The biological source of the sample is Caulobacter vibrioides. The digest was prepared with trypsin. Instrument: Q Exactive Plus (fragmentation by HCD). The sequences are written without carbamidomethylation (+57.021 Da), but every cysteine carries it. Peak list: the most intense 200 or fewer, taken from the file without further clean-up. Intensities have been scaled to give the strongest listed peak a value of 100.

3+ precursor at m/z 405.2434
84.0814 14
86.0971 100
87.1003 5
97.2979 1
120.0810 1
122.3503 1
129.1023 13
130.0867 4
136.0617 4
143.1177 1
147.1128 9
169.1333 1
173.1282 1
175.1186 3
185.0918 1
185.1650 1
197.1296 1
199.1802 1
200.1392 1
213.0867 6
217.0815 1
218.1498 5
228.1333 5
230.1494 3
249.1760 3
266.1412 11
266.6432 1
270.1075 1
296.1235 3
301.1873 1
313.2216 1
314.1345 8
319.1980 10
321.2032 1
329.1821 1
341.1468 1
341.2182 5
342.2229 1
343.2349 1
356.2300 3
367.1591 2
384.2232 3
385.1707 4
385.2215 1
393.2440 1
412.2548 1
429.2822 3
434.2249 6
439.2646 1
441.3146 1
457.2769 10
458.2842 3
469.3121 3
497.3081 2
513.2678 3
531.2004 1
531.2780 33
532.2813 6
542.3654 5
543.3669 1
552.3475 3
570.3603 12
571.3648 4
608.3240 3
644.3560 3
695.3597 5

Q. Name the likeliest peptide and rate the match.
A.
1. TKGGIIIPDTAK, probability 99%

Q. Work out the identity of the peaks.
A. immonium K-NH3 = 84.0814; immonium L/I = 86.0971; immonium L/I 13C = 87.1003; y1-H2O = 129.1023; y1-NH3 = 130.0867; y1 = 147.1128; int(PD-CO) = 185.0918; y2-H2O = 200.1392; int(PD) = 213.0867; int(DT) = 217.0815; y2 = 218.1498; int(GGI) = 228.1333; b2 = 230.1494; y5++ = 266.1412; y5++ 13C = 266.6432; int(PDT-H2O) = 296.1235; y3-H2O = 301.1873; int(PDT) = 314.1345; y3 = 319.1980; int(GGII) = 341.2182; int(GGII) 13C = 342.2229; int(KGGI) = 356.2300; int(PDTA) = 385.1707; a5 = 429.2822; y4 = 434.2249; b5-H2O = 439.2646; b5 = 457.2769; b5 13C = 458.2842; y5-H2O = 513.2678; y5 = 531.2780; y5 13C = 532.2813; a6 = 542.3654; a6 13C = 543.3669; b6-H2O = 552.3475; b6 = 570.3603; b6 13C = 571.3648; y6 = 644.3560